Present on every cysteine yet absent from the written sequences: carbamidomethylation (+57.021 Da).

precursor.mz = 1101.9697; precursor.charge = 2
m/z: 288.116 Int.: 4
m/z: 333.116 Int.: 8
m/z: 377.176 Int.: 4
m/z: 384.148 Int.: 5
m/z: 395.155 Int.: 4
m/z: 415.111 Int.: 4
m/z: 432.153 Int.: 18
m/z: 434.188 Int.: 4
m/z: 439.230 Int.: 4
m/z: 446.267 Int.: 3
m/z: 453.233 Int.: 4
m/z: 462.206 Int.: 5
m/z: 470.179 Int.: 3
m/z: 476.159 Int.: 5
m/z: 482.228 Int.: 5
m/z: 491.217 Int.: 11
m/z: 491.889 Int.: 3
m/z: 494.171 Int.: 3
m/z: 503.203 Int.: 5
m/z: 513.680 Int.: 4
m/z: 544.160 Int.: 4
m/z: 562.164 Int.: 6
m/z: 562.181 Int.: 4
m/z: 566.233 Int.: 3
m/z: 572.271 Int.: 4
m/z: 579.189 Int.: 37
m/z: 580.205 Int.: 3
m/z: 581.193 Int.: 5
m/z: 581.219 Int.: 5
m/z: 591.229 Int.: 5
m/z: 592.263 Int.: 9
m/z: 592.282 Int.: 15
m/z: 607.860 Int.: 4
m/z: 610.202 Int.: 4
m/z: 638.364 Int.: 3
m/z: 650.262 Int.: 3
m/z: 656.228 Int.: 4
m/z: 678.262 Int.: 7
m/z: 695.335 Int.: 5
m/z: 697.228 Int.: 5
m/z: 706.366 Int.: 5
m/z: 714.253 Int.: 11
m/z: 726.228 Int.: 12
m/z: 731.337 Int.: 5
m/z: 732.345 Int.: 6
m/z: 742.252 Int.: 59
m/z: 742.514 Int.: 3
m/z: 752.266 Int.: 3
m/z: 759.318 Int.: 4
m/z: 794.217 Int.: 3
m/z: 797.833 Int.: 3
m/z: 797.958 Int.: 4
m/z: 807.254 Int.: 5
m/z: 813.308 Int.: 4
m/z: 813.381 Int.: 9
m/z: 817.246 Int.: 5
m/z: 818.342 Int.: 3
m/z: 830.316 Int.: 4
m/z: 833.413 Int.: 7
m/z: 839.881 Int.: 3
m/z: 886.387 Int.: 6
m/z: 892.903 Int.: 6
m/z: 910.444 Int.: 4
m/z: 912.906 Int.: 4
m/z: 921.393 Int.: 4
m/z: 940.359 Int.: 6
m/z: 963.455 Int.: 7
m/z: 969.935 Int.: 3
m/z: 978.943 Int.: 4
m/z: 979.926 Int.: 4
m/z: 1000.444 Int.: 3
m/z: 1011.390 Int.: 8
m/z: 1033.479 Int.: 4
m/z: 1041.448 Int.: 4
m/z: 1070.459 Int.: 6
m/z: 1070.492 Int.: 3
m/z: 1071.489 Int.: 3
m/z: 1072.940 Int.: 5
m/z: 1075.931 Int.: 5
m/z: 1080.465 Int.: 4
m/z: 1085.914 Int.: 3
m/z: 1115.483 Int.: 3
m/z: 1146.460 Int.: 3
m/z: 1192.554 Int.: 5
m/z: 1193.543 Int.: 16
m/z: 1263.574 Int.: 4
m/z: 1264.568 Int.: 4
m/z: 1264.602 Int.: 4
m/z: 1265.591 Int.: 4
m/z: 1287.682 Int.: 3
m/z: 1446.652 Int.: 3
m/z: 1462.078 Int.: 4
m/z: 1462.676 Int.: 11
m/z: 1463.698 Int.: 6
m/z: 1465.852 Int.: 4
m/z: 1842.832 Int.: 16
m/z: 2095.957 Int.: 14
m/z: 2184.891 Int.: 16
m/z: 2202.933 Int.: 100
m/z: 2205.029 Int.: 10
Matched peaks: y3 at 377.176, b4 at 432.153, y4 at 491.217, b5-NH3 at 562.164, b5 at 579.189, y5 at 592.263, a6 at 714.253, y13 2+ at 731.337, b6 at 742.252, y7 at 833.413, y15 2+ at 886.387, y16-H2O 2+ at 912.906, b8 at 940.359, y17-H2O 2+ at 969.935, y17 2+ at 978.943, b9 at 1011.390, y10 at 1192.554, y11 at 1263.574, y11 isotope at 1264.568, y16 at 1842.832, precursor at 2202.933
Peptide matches: {"DMNAM(+15.99)YPTATEEQLTNSDR": "secure, 99%"}
Modified residues: oxidation on M5; Calculated mass: 2201.9205 Da; Mass error: +2.0 ppm; Cleavages seen: 11 of 18; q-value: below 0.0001; From protein: ERAD-associated E3 ubiquitin-protein ligase hrd1 (hrd1, O74757); Position in protein: 272-290; Neutral mass: 2201.925 Da; Order not shown by the fragments: D1-M2, P7-T8, T10-E12, Q13-L14, S17-R19

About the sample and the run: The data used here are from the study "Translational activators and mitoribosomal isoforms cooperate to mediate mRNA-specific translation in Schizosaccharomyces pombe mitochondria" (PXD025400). Biological source: Schizosaccharomyces pombe 927. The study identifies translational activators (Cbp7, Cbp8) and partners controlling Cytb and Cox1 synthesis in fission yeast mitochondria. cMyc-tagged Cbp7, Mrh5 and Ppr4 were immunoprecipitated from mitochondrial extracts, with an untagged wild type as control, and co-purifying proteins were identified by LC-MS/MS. Experimental condition: material: mitochondria; extract: anti-cMyc immunoprecipitate. Protein digestion was performed with trypsin. Tandem mass spectra were obtained on timsTOF Pro.